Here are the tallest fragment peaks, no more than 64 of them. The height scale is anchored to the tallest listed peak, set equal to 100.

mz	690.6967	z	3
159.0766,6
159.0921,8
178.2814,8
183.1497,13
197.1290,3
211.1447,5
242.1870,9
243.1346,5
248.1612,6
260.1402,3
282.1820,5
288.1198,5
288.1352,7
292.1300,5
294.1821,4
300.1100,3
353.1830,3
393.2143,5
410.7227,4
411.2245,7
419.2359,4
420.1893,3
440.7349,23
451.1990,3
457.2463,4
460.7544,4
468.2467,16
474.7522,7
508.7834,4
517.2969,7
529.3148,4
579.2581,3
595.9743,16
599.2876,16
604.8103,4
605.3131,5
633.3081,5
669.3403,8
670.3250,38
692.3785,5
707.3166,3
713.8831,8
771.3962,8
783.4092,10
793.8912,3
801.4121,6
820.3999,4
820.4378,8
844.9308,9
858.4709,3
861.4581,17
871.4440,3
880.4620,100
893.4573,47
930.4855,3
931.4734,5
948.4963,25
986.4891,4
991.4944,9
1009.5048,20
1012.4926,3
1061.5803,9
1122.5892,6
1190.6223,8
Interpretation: LKTWYQQIEPIAMGYTK (99%)
Modified residues: none; Molecular formula: C97H148N22O26S; Theoretical neutral mass: 2069.0656 Da; Mass error: +1.3 ppm; Explained intensity: 68%; Neutral mass: 2069.068 Da
Peak labels: 248.1612: y2 | 411.2245: y3 | 468.2467: y4 | 599.2876: y5 | 670.3250: y6 | 783.4092: y7 | 880.4620: y8 | 440.7349: y8++ | 1009.5048: y9 | 1122.5892: y10 | 771.3962: y13++ | 242.1870: b2 | 529.3148: b4 | 692.3785: b5 | 820.4378: b6 | 410.7227: b6++ | 948.4963: b7 | 474.7522: b7++ | 1061.5803: b8 | 1190.6223: b9 | 393.2143: y3-H2O | 991.4944: y9-H2O | 930.4855: b7-H2O | 931.4734: b7-NH3 | 183.1497: PI-CO internal | 211.1447: PI internal | 243.1346: IE internal | 260.1402: TW-CO internal | 282.1820: PIA internal | 288.1352: TW internal | 292.1300: YQ internal | 420.1893: YQQ internal | 451.1990: TWY internal | 579.2581: TWYQ internal | 633.3081: PIAMGY internal | 159.0921: W immonium

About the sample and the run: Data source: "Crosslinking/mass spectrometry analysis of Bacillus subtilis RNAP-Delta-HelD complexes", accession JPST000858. Sulfo-SDA photo-crosslinking, SDS-PAGE band excision, in-gel digestion, StageTip desalting; 10% injected directly, 90% SEC-fractionated (Superdex Peptide); C18 nanoLC, Orbitrap Fusion Lumos DDA, HCD, charge 3-7+. Experimental condition: organism: Bacillus subtilis; material: purified RNA polymerase complex; genotype: RNAP from helD and rpoE (delta) deletion strain; treatment: HelD added; extract: SEC-enriched crosslinked peptides; fraction: SEC fraction 8. Digested with trypsin. Source instrument: Orbitrap Fusion Lumos.